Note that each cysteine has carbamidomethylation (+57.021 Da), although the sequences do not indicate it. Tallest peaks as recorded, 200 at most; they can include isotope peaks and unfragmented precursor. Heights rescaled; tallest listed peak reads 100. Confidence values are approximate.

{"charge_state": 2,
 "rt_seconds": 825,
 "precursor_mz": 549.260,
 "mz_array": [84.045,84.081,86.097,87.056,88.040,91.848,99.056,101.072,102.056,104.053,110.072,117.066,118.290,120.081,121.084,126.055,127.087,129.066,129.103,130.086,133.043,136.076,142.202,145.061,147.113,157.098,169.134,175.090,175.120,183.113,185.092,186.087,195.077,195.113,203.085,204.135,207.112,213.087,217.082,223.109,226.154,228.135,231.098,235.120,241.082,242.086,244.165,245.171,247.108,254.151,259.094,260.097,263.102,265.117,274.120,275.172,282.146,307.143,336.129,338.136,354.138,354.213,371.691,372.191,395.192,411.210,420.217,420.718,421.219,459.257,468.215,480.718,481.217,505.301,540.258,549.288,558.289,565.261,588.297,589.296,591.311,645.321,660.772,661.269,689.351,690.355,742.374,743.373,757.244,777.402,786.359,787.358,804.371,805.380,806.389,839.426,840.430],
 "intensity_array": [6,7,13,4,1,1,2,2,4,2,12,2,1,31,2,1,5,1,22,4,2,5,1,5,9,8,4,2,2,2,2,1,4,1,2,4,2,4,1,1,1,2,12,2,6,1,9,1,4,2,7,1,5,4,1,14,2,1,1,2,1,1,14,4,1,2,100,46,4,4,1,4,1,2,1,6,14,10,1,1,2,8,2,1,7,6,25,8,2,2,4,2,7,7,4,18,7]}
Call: EEPPSPADAGK (prob. 0.99)
Modified residues: none; Elemental formula: C46H72N12O19; Matched intensity: 63%; From protein: Hypoxia up-regulated protein 1 (NEZAVI_LOCUS3009, A0A9P0H3Q8); Taxon: Nezara viridula; Order taken from the database: P6-D8
Fragment annotation: 147.113 [y1], 204.135 [y2], 275.172 [y3], 558.289 [y6], 645.321 [y7], 742.374 [y8], 371.691 [y8++], 839.426 [y9], 420.217 [y9++], 259.094 [b2], 129.103 [y1-H2O], 130.086 [y1-NH3], 372.191 [y4-H2O], 411.210 [y9-H2O++], 241.082 [b2-H2O], 338.136 [b3-H2O], 102.056 [a1], 231.098 [a2], 540.258 [prec-H2O++], 101.072 [int AG-CO], 129.066 [int AG], 157.098 [int PS-CO], 185.092 [int PS], 195.113 [int PP], 282.146 [int PPS], 565.261 [int PPSPAD], 84.045 [Imm-E-H2O], 84.081 [Imm-K-NH3], 88.040 [Imm-D], 242.086 [b2-H2O M+1], 260.097 [b2 M+1], 420.718 [y9++ M+1], 421.219 [y9++ M+2], 743.373 [y8 M+1], 840.430 [y9 M+1]

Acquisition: Organism: Nezara viridula. Proteolytic enzyme: trypsin. The experiment used Q Exactive Plus as its mass spectrometer.